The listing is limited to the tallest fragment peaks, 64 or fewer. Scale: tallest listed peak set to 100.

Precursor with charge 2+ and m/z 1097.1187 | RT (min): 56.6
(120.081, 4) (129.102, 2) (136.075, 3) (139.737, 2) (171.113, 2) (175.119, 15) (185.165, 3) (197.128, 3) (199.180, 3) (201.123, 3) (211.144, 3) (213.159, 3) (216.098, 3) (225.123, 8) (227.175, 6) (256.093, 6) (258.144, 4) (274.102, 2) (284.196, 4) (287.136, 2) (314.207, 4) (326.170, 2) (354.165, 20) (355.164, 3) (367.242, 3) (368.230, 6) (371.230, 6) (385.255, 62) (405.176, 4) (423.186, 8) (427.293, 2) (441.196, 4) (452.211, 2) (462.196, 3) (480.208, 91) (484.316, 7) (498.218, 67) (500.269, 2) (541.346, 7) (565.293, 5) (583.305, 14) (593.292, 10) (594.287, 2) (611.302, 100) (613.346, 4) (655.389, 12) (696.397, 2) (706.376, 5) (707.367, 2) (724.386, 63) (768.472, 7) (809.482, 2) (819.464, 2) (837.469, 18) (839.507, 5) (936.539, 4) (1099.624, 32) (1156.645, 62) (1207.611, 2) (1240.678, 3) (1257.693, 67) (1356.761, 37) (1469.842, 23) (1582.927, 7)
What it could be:
#1 (pyro)-QLESGLLLVTGPYAINGVPLR (0.99)
Modifications: cyclisation to pyroglutamate on the N-terminus; Chemical formula: C101H165N25O29; Mass error: +1.1 ppm; Explained intensity: 93%; Source protein: 60S ribosomal protein L6 (PCOR1329_LOCUS73465, A0ABN9X559)
Identified fragments:
* 136.075 = Y immonium
* 171.113 = GL internal
* 175.119 = y1
* 185.165 = LV-CO internal
* 197.128 = a2
* 199.180 = LL-CO internal
* 201.123 = VT internal
* 211.144 = PL internal
* 213.159 = LV internal
* 225.123 = b2
* 227.175 = LL internal
* 256.093 = ESG-H2O internal
* 258.144 = SGL internal
* 274.102 = ESG internal
* 284.196 = GLL internal
* 314.207 = LVT internal
* 326.170 = a3
* 354.165 = b3
* 367.242 = y3-H2O
* 368.230 = y3-NH3
* 371.230 = SGLL internal
* 385.255 = y3
* 423.186 = b4-H2O
* 427.293 = LLVT internal
* 441.196 = b4
* 480.208 = b5-H2O
* 498.218 = b5
* 541.346 = y5
* 583.305 = a6
* 593.292 = b6-H2O
* 611.302 = b6
* 655.389 = y6
* 706.376 = b7-H2O
* 724.386 = b7
* 768.472 = y7
* 819.464 = b8-H2O
* 837.469 = b8
* 839.507 = y8
* 936.539 = b9
* 1099.624 = y10
* 1156.645 = y11
* 1257.693 = y12
* 1356.761 = y13
* 1469.842 = y14
* 1582.927 = y15

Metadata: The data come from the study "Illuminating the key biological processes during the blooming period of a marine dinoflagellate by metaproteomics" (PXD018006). This one is from Prorocentrum donghaiense. Experimental condition: material: cells (field phytoplankton); setting: coastal sea, dinoflagellate bloom area; extract: tryptic peptides, high-pH reversed-phase fraction. The sample was digested using trypsin. Instrument: Q Exactive HF, HCD.